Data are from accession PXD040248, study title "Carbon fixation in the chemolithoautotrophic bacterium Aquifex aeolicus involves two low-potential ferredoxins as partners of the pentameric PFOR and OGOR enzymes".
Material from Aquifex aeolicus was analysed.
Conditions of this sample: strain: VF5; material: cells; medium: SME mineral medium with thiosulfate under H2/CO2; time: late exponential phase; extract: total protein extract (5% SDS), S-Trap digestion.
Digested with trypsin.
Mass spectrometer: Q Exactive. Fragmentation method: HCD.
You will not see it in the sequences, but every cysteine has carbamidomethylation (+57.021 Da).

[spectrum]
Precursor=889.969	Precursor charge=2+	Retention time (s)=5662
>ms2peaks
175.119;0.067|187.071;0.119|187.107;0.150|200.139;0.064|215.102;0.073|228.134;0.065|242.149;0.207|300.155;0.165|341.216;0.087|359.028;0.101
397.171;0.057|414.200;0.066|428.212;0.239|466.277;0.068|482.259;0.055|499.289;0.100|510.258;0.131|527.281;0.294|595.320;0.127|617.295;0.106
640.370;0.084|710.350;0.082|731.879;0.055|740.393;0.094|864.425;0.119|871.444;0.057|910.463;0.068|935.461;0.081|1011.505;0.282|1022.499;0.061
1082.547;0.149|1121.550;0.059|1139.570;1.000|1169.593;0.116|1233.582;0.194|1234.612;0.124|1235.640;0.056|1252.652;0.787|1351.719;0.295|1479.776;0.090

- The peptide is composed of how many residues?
  Its length is 16 residues.

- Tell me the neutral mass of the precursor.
  The neutral mass is 1777.923 Da, from (m/z − 1.00728) × 2.

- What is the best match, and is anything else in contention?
  GEIQVIGATTVDEYRK, 99%

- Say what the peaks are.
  {"466.277": "y3 +YRK", "595.320": "y4 +E", "710.350": "y5 +D", "910.463": "y7 +TV", "1011.505": "y8 +T", "1082.547": "y9 +A", "1139.570": "y10 +G", "1252.652": "y11 +I", "1351.719": "y12 +V", "1479.776": "y13 +Q", "740.393": "y13^2", "187.071": "b2 +GE", "300.155": "b3 +I", "428.212": "b4 +Q", "527.281": "b5 +V", "640.370": "b6 +I", "1121.550": "y10-H2O", "731.879": "y13-NH3^2", "510.258": "b5-NH3", "499.289": "a5", "187.107": "VD-CO internal", "200.139": "QV-CO internal", "215.102": "VD internal", "228.134": "QV internal", "242.149": "IQ internal", "341.216": "IQV internal"}

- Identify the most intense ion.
  The annotation at m/z 1139.570 is y10, which stands for the last 10 residues (GATTVDEYRK), charge 1+.

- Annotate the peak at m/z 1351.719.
  Peak at m/z 1351.719, assigned y12: the last 12 residues (VIGATTVDEYRK), charge 1+.

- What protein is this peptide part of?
  ATP-dependent Clp protease (clpC, O67325), residues 300 to 315.

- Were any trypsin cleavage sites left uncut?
  1: after R15.